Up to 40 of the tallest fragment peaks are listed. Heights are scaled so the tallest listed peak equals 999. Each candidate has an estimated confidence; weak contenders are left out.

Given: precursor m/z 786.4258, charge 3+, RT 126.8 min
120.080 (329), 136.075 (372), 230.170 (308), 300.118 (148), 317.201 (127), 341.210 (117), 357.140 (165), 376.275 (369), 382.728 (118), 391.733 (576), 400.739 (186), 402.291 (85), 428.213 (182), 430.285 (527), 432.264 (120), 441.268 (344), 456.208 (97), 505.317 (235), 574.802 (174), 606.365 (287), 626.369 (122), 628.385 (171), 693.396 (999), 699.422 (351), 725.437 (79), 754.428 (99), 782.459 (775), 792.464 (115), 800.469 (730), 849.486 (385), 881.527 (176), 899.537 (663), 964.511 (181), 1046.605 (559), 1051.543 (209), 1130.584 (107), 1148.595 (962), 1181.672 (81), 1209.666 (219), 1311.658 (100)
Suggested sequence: (tmt)-SIPTATVFYPSDGVSTEK(tmt), probability 0.99
Modifications: a TMT 6/10/11-plex tag on the N-terminus and a TMT 6/10/11-plex tag on K18
Elemental formula: C101[13C]8H171N21[15N]2O34
Calculated monoisotopic mass: 2356.2568 Da
Intensity explained: 84%
Bonds covered: 16 of 17
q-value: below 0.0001
Precursor neutral mass: 2356.256 Da
Stretches of unproven order: P3-T4
Explained peaks: immonium F at 120.080 | immonium Y at 136.075 | tag ion at 230.170 | int. PSD at 300.118 | b_1 at 317.201 | int. PSDG at 357.140 | y_1 at 376.275 | a_2 at 402.291 | b_2 at 430.285 | int. PSDGV at 456.208 | y_2 at 505.317 | y_9++ at 574.802 | y_3 at 606.365 | b_4 at 628.385 | y_4 at 693.396 | b_5 at 699.422 | b_6-H2O at 782.459 | y_5 at 792.464 | b_6 at 800.469 | y_6 at 849.486 | b_7-H2O at 881.527 | b_7 at 899.537 | y_7 at 964.511 | b_8 at 1046.605 | y_8 at 1051.543 | y_9-H2O at 1130.584 | y_9 at 1148.595 | a_9 at 1181.672 | b_9 at 1209.666 | y_10 at 1311.658

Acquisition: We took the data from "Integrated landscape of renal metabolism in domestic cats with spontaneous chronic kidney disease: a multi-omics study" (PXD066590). The sample material stems from Felis catus. The sample: material: kidney cortex. The sample was digested using trypsin. Recorded on Orbitrap Fusion Lumos.